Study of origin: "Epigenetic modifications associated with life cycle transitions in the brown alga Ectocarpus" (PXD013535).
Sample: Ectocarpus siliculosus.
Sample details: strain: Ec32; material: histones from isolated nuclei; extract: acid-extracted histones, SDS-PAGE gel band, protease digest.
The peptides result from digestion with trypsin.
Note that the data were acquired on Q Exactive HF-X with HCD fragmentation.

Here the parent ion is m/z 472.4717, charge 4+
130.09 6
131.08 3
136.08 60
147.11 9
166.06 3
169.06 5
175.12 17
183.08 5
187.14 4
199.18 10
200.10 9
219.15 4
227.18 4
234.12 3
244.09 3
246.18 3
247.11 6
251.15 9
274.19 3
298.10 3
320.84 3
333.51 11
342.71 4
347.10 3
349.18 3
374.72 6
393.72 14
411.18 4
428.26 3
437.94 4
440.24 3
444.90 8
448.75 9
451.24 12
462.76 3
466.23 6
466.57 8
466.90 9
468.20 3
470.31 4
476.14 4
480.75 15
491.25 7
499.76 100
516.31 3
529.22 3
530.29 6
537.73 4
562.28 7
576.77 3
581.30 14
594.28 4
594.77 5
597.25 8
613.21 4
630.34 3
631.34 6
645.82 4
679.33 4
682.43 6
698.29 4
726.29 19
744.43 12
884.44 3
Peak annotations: y(8)++ = 499.76, immonium Y = 136.08, b(6) = 726.29, y(1) = 175.12, y(9)++ = 581.30, y(6)++ = 393.72, y(7)++ = 451.24, y(8)+++ = 333.51, b(2) = 251.15, b(5) = 597.25, y(8)-NH3++ = 491.25, y(4) = 470.31, C[Carbamidomethyl]GEE internal = 476.14, y(10)++ = 645.82, a(6) = 698.29, PDRC[Carbamidomethyl] internal = 529.22, y(5) = 630.34, y(7)-NH3 = 884.44, y(2) = 274.19, HC[Carbamidomethyl] internal = 298.10, b(4) = 468.20, C[Carbamidomethyl]GE internal = 347.10
Assignment: IHC[Carbamidomethyl]GEEYPDRC[Carbamidomethyl]PVVR - 99%
PTMs: carbamidomethylation on C3 and carbamidomethylation on C11
Formula: C79H123N25O25S2
Share of listed intensity explained: 58%
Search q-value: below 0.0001
From protein: Ubiquitin conjugating enzyme (Esi_0026_0130, D8LJN5)
Position in protein: 70-84
Taxon: Ectocarpus siliculosus
Neutral mass: 1885.858 Da